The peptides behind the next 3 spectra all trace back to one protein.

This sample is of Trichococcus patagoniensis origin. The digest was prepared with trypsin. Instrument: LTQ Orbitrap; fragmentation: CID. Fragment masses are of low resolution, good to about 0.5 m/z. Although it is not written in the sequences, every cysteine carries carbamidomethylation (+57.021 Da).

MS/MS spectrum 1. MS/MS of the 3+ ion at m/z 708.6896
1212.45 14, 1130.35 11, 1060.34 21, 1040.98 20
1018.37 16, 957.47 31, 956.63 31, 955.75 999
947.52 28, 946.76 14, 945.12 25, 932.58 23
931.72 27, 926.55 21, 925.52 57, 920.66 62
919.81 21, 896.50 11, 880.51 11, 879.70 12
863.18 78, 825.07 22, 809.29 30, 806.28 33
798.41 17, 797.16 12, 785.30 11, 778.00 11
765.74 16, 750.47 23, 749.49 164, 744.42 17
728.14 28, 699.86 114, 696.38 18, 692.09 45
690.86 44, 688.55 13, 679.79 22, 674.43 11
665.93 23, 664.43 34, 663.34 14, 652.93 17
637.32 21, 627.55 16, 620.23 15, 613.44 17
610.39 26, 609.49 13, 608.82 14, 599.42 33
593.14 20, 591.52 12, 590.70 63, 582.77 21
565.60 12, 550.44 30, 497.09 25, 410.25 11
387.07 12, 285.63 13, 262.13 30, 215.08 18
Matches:
1) TIANNIVAFREENGAFDSR: near certain, 99%
Peak assignments:
m/z 955.75: y17++
m/z 749.49: y13++
m/z 699.86: y12++
m/z 863.18: y15++
m/z 590.70: y10++
m/z 690.86: y12-H2O++
m/z 664.43: y11++
m/z 262.13: y2
m/z 610.39: b6-NH3
m/z 679.79: b12++

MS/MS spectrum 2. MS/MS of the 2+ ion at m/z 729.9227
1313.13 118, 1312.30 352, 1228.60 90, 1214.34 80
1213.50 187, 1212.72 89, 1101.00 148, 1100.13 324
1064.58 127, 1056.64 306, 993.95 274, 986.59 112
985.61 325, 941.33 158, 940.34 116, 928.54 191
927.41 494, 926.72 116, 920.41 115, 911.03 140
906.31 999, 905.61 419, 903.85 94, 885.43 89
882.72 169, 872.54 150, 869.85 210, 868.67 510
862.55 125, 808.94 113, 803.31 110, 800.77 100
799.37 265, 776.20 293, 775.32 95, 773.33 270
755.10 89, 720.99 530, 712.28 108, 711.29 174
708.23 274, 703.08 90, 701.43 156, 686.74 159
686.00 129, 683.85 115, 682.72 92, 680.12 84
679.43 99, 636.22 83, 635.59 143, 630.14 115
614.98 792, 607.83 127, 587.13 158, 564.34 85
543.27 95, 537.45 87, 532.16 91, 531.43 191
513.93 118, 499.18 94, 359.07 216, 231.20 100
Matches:
1) TETAEKIVLDLVK: near certain, 99%
Peak assignments:
m/z 614.98: y11++
m/z 720.99: precursor-H2O++
m/z 927.41: y8
m/z 1312.30: b12
m/z 985.61: b9
m/z 1056.64: y9
m/z 773.33: b7
m/z 799.37: y7
m/z 359.07: y3
m/z 928.54: y8 M+1
m/z 1213.50: b11
m/z 587.13: y5
m/z 1313.13: b12 M+1
m/z 513.93: b5-H2O
m/z 986.59: b9 M+1
m/z 679.43: y12++
m/z 532.16: b5
m/z 1228.60: y11
m/z 755.10: b7-H2O
m/z 564.34: y10++
m/z 1214.34: b11 M+1

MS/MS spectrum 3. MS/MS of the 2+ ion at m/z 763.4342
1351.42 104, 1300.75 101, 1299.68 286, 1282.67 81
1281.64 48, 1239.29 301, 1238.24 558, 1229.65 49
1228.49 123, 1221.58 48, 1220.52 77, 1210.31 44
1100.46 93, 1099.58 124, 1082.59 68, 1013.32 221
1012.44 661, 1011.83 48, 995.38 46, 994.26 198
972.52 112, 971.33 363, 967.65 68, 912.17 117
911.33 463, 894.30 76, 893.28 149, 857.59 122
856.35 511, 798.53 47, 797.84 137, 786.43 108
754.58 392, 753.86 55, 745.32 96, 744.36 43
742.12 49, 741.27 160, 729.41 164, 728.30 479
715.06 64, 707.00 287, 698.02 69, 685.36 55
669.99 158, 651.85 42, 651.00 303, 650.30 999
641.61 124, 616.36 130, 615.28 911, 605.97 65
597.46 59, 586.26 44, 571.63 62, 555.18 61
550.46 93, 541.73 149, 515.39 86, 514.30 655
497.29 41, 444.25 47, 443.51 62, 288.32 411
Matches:
1) IIAEQDKLTPELR: near certain, 99%
Peak assignments:
m/z 650.30: y11++
m/z 615.28: y5
m/z 1012.44: b9
m/z 514.30: y4
m/z 856.35: y7
m/z 728.30: y6
m/z 911.33: b8
m/z 288.32: y2
m/z 754.58: precursor-H2O++
m/z 971.33: y8
m/z 707.00: y12++
m/z 1299.68: y11
m/z 1013.32: b9 M+1
m/z 994.26: b9-H2O
m/z 729.41: y6 M+1
m/z 669.99: b6
m/z 893.28: b8-H2O
m/z 616.36: y5 M+1
m/z 1099.58: y9
m/z 1228.49: y10
m/z 912.17: b8 M+1
m/z 972.52: y8 M+1
m/z 1351.42: b12
m/z 1300.75: y11 M+1
m/z 1100.46: y9 M+1
m/z 550.46: y9++
m/z 515.39: y4 M+1
m/z 1282.67: y11-NH3
m/z 1220.52: b11-H2O
m/z 1082.59: y9-NH3
m/z 555.18: b5
m/z 1229.65: y10 M+1
m/z 1281.64: y11-H2O
m/z 798.53: b7
m/z 497.29: y4-NH3

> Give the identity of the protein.
S1 motif domain-containing protein (C8U37_10567, A0A2T5IMY0).

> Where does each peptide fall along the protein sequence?
TETAEKIVLDLVK (2-14), IIAEQDKLTPELR (80-92), TIANNIVAFREENGAFDSR (514-532).

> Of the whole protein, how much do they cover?
Covered: 45 of 725 residues = 6%.